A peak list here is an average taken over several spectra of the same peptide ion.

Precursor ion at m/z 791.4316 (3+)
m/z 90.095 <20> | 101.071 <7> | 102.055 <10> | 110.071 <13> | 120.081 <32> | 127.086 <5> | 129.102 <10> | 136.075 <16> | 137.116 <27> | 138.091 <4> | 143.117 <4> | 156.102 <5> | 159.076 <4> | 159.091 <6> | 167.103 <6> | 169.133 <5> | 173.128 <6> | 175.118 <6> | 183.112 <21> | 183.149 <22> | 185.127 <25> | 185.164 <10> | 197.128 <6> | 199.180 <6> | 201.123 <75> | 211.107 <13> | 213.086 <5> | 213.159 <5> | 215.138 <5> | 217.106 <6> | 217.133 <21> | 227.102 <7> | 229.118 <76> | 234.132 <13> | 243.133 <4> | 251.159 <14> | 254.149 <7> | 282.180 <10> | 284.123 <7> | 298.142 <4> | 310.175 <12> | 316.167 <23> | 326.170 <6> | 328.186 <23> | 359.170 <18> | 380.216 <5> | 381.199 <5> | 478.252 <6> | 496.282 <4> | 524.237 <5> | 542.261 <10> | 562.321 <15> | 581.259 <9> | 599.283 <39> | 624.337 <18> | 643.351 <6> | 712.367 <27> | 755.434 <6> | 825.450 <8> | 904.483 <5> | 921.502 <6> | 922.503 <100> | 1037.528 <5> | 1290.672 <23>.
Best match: EVVLPFNK[Label:13C(6)15N(2)]FPGVDPLLGPEMR[Label:13C(6)15N(4)] - near certain
Modified residues: a heavy SILAC label on K8 and a heavy SILAC label on R21; Elemental formula: C98[13C]12H172N20[15N]6O29S; Intensity explained: 62%; Cleavages seen: 11 of 20; Protein's organism: Escherichia coli
Fragment matches: 185.127 is y1 | 316.167 is y2 | 542.261 is y4 | 599.283 is y5 | 712.367 is y6 | 825.450 is y7 | 922.503 is y8 | 1037.528 is y9 | 1290.672 is y12 | 229.118 is b2 | 328.186 is b3 | 211.107 is b2-H2O | 310.175 is b3-H2O | 102.055 is a1 | 201.123 is a2 | 185.164 is int(VL-CO) | 213.086 is int(DP) | 213.159 is int(VL) | 227.102 is int(PE) | 251.159 is int(NK[Label:13C(6)15N(2)]) | 254.149 is int(PGV) | 284.123 is int(GPE) | 326.170 is int(DPL) | 359.170 is int(PFN) | 120.081 is Imm-F

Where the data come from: Organism of origin: Escherichia coli. Peptides were fragmented with HCD.